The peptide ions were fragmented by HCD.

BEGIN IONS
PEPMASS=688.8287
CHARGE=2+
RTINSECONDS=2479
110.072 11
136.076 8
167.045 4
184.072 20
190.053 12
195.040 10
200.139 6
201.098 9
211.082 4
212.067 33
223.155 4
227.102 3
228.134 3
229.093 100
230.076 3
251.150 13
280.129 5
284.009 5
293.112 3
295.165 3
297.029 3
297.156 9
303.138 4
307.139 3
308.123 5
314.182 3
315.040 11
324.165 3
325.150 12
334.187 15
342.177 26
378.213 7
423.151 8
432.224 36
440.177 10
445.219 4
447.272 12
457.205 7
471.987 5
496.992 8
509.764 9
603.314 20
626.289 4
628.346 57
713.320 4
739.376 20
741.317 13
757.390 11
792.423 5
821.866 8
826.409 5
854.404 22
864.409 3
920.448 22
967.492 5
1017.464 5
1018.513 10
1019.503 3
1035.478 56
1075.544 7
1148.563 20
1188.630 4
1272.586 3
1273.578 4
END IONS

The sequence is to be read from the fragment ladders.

Neutral precursor mass: 1375.643 Da, from m/z 688.8287 at charge 2+.

The y-ion series, read from the C-terminus, with a start of 19.018 (water plus a proton):
y2 295.165: +276.147 = tentatively L/I + Y, order unknown
y3 432.224: +137.059 = H
y5 628.346: +196.122 = tentatively P + V, order unknown
y6 757.390: +129.044 = E
y7 920.448: +163.058 = Y
y8 1035.478: +115.030 = D
y9 1148.563: +113.085 = L/I
MH+ - last y ion: 228.09 = tentatively M + P, or N + N, order unknown

The b series is read from the N-terminus and starts from a proton (1.007):
b2 229.093: +228.086 = tentatively M + P, or N + N, order unknown
b3 342.177: +113.084 = L/I
b4 457.205: +115.028 = D

Combined: [228.086]LDYE[196.122]H[276.147]. These steps give only the mass of each gap. I and L are not distinguished.

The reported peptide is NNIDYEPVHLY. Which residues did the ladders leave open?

NN weighs 228.086, for the gap of 228.086.
PV weighs 196.121, for the gap of 196.122.
LY weighs 276.147, for the gap of 276.147.
Calculated mass 1375.641 Da; observed 1375.643 Da.

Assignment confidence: 99%
Labelled peaks: 110.072 is immonium H; 136.076 is immonium Y; 200.139 is internal NI-CO; 201.098 is a2; 211.082 is b2-H2O; 212.067 is b2-NH3; 223.155 is internal HL-CO; 227.102 is internal EP; 228.134 is internal NI; 229.093 is b2; 251.150 is internal HL; 293.112 is internal YE; 295.165 is y2; 314.182 is a3; 324.165 is b3-H2O; 325.150 is b3-NH3; 334.187 is internal PVH; 342.177 is b3; 432.224 is y3; 440.177 is b4-NH3; 447.272 is internal PVHL; 457.205 is b4; 628.346 is y5; 739.376 is y6-H2O; 757.390 is y6; 920.448 is y7; 1017.464 is y8-H2O; 1035.478 is y8; 1148.563 is y9